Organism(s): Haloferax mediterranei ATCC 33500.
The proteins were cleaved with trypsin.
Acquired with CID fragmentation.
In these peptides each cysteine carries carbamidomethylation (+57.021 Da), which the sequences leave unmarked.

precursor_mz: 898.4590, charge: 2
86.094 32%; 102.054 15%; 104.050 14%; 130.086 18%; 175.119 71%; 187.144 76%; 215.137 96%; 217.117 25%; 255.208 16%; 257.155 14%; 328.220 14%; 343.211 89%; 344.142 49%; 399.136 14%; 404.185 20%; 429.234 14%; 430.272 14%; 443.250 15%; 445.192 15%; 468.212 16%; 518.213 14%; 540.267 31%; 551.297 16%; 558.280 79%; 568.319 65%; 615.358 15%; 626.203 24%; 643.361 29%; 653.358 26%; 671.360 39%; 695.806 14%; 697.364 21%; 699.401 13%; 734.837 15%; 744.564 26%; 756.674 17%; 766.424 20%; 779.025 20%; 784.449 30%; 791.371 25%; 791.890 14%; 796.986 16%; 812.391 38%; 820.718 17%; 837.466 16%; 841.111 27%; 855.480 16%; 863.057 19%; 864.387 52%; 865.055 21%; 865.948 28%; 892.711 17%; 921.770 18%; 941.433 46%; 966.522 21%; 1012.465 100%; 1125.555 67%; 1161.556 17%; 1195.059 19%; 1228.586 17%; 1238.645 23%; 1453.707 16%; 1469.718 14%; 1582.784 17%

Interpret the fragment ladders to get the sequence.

The precursor's neutral mass is 1794.903 Da, given m/z 898.4590 and charge 2+.

y ions, from the C-terminus, starting at water plus a proton (19.018):
y1 175.119: +156.101 = R
y3 343.211: +168.092 = possibly A + P (order not shown)
y5 568.319: +225.108 = possibly P + Q (order not shown)
y6 697.364: +129.045 = E
y7 812.391: +115.027 = D
y8 941.433: +129.042 = E
y9 1012.465: +71.032 = A
y10 1125.555: +113.090 = L/I
y11 1238.645: +113.090 = L/I
What is left from the last y ion to MH+: 557.27 = residues not identified by this step

We read the b series from the N-terminus, starting from a proton (1.007):
b2 215.137: +214.130 = possibly L/I + T (order not shown)
b3 328.220: +113.083 = L/I
b4 443.250: +115.030 = D
b5 558.280: +115.030 = D
b6 671.360: +113.080 = L/I
b7 784.449: +113.089 = L/I
b8 855.480: +71.031 = A
b? 1228.586: +373.106 = residues not identified by this step
b? 1453.707: +225.121 = possibly P + Q (order not shown)
(MH+ - H2O) less the final b ion: 324.19 = residues not identified by this step

Putting the steps together: <214.130>LDDLLAEDE<225.121><168.092>R. This is not a full sequence. Any L could be I.

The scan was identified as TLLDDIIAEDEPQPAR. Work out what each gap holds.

- TL: calculated 214.132, observed 214.130
- PQ: calculated 225.111, observed 225.121
- PA: calculated 168.090, observed 168.092
Calculated mass 1794.900 Da; observed 1794.903 Da.

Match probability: 99%
Fragment ions: Imm-L/I 86.094, Imm-E 102.054, y1 175.119, a2 187.144, b2 215.137, b3 328.220, y3 343.211, b4 443.250, b5-H2O 540.267, y5-NH3 551.297, b5 558.280, y5 568.319, b6-H2O 653.358, b6 671.360, y6 697.364, y13^2+ 734.837, b7-H2O 766.424, b7 784.449, y7 812.391, b8-H2O 837.466, b8 855.480, y8 941.433, b9-H2O 966.522, y9 1012.465, y10 1125.555, b11 1228.586, y11 1238.645, b13 1453.707